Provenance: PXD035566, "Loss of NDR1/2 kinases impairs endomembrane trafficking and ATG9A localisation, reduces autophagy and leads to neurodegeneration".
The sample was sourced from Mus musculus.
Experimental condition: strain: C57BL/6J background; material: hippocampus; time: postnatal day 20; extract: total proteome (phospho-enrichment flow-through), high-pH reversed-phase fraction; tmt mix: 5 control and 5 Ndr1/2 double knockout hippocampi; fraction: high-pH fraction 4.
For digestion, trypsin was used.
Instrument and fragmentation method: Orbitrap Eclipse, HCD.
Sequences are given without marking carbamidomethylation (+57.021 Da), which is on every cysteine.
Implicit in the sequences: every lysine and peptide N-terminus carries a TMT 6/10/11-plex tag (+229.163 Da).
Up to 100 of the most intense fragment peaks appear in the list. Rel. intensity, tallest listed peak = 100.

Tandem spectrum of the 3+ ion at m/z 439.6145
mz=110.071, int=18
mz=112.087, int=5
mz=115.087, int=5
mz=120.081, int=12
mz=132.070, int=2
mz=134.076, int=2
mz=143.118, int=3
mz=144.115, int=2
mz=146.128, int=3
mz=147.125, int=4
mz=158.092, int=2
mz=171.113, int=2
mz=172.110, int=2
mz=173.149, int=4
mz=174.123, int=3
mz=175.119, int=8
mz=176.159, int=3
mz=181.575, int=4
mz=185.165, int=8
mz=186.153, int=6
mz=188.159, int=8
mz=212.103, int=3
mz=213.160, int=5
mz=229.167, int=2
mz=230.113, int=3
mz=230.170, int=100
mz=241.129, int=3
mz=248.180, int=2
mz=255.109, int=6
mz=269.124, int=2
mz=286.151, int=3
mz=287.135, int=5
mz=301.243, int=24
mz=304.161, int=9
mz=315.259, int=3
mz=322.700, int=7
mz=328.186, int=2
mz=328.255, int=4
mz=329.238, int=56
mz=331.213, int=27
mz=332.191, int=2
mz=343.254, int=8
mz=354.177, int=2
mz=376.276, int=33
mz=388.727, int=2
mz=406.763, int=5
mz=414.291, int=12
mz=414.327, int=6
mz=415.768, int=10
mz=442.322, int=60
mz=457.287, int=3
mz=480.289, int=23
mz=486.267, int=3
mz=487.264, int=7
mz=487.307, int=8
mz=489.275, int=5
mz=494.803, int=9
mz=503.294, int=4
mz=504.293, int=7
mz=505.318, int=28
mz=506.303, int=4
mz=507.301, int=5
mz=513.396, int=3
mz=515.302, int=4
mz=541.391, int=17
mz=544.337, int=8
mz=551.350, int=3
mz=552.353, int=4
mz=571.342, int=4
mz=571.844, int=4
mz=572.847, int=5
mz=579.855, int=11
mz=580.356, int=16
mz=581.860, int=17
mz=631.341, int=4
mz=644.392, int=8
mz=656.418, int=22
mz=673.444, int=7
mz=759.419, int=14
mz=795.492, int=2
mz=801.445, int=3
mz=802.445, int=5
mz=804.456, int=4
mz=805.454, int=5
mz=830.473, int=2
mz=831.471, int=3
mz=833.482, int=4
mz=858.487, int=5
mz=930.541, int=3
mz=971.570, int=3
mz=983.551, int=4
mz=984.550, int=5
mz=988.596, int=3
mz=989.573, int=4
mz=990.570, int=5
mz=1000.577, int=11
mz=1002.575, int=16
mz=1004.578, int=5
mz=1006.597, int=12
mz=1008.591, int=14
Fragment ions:
y1 +K: 376.276
y2 +E: 505.318
y3^2+ +R: 331.213
y4^2+ +D: 388.727
y6 +LV: 988.596
y6^2+: 494.803
b1 +V: 329.238
b2 +L: 442.322
b3 +V: 541.391
b4 +D: 656.418
b5^2+ +R: 406.763
y2-H2O: 487.307
y3-NH3: 644.392
y3-NH3^2+: 322.700
y4-NH3: 759.419
y5-NH3: 858.487
y6-NH3: 971.570
b5-NH3: 795.492
a1: 301.243
a2: 414.327
a3: 513.396
int(LVD): 328.186
immonium R-NH3: 112.087
intact tag: 230.170
Leading candidate: VLVDREK
Confidence: very strong, 99%
Alternatives: none close
PTMs: only the fixed ones
Calculated monoisotopic mass: 1315.8229 Da
Precursor error: -1.0 ppm
Explained intensity: 50%
Bonds covered: 6 of 6
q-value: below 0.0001
Precursor neutral mass: 1315.822 Da